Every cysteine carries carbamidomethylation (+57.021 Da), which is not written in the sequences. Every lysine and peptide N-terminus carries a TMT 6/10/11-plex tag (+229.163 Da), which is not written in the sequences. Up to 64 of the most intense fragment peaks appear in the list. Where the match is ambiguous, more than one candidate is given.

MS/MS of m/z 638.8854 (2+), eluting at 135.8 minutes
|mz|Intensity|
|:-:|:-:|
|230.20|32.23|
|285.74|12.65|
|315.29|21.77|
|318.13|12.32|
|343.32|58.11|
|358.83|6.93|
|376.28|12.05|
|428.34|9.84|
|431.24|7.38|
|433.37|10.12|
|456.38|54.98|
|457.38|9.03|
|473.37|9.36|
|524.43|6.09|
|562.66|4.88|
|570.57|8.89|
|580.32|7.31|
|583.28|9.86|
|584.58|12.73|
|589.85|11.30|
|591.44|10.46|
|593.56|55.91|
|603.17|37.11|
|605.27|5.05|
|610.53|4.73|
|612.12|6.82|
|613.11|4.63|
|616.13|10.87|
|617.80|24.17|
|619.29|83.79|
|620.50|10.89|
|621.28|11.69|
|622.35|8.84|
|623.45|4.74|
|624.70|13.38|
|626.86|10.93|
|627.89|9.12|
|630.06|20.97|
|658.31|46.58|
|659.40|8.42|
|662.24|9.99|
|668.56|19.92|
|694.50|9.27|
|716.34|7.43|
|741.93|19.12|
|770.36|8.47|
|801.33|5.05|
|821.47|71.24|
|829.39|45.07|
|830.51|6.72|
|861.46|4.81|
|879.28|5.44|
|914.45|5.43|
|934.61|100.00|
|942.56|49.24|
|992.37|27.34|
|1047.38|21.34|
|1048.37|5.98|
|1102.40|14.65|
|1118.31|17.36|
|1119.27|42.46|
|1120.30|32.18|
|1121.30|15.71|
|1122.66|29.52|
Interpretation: LIYPLLCR
ID confidence: firm, 99%
Modifications: only the fixed ones; Calculated monoisotopic mass: 1275.7576 Da; Mass error: -1.1 ppm; Matched intensity: 50%; Cleavages seen: 7 of 7; From protein: S1 RNA-binding domain-containing protein 1 (SRBD1, Q8N5C6); Location: 496-503; Organism: Homo sapiens
What each peak is:
315.29: a1
318.13: y2-NH3
343.32: b1
428.34: a2
431.24: y3-NH3
456.38: b2
457.38: b2 isotope
591.44: a3
619.29: b3
630.06: prec-H2O 2+
658.31: y5
659.40: y5 isotope
716.34: b4
821.47: y6
829.39: b5
830.51: b5 isotope
934.61: y7
942.56: b6
1102.40: b7

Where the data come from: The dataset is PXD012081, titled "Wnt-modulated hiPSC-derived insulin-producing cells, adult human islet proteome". Species: Homo sapiens. Conditions of this sample: run type: fraction series; material: hiPSC-derived pancreatic endocrine cells and adult pancreatic islets (mixed in TMT pool); extract: basic pH reversed-phase peptide fraction. The protease here was trypsin. Mass spectrometer: Orbitrap Fusion. Fragmentation method: CID. Fragment masses are of low resolution, good to about 0.5 m/z.